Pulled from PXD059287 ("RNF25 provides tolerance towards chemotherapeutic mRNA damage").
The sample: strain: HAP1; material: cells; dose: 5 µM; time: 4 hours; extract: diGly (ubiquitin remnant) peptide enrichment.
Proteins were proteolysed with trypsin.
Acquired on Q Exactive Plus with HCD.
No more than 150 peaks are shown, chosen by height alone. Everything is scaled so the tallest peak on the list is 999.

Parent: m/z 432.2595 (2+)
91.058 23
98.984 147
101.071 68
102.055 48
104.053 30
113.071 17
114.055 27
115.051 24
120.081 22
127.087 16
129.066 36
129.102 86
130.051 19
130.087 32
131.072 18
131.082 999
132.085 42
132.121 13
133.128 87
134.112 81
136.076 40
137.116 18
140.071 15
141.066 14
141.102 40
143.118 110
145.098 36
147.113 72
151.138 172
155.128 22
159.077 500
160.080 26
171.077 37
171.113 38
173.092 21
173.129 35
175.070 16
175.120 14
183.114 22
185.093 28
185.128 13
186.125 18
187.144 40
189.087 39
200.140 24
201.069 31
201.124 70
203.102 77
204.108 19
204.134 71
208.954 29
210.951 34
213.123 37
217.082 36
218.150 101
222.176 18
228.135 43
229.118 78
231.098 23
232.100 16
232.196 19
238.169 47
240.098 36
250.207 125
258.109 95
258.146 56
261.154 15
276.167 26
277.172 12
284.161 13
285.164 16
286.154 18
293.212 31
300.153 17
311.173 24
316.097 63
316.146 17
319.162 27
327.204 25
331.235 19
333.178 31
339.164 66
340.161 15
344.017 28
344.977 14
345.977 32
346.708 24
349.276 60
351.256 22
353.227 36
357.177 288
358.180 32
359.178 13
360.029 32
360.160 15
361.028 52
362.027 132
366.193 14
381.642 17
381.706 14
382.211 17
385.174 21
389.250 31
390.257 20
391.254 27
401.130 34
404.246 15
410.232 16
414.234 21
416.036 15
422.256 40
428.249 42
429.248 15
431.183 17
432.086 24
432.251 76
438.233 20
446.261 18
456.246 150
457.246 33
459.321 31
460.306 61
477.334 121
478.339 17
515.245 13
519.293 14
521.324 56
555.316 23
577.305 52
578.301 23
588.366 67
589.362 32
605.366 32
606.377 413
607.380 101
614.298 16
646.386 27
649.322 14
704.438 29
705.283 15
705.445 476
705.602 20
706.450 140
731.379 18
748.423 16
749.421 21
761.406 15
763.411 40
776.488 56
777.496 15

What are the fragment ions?
151.138 = y1; 250.207 = y2; 349.276 = y3; 477.334 = y4; 606.377 = y5; 705.445 = y6; 353.227 = y6^2+; 776.488 = y7; 159.077 = b2; 258.146 = b3; 515.245 = b5; 133.128 = y1-H2O; 134.112 = y1-NH3; 232.196 = y2-H2O; 459.321 = y4-H2O; 460.306 = y4-NH3; 588.366 = y5-H2O; 141.066 = b2-H2O; 131.082 = a2; 143.118 = internal AV-CO; 171.113 = internal AV; 200.140 = internal QV-CO; 201.124 = internal VE-CO; 228.135 = internal QV; 229.118 = internal VE; 240.098 = internal EQ-H2O; 258.109 = internal EQ; 300.153 = internal AVE; 327.204 = internal QVV; 339.164 = internal VEQ-H2O; 357.177 = internal VEQ; 456.246 = internal VEQV; 101.071 = immonium Q; 102.055 = immonium E; 132.085 = a2 13C; 160.080 = b2 13C; 358.180 = internal VEQ 13C; 457.246 = internal VEQV 13C; 478.339 = y4 13C; 607.380 = y5 13C; 706.450 = y6 13C; 777.496 = y7 13C

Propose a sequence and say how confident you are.
SAVEQVVK(+4)
Chance of being right: 99%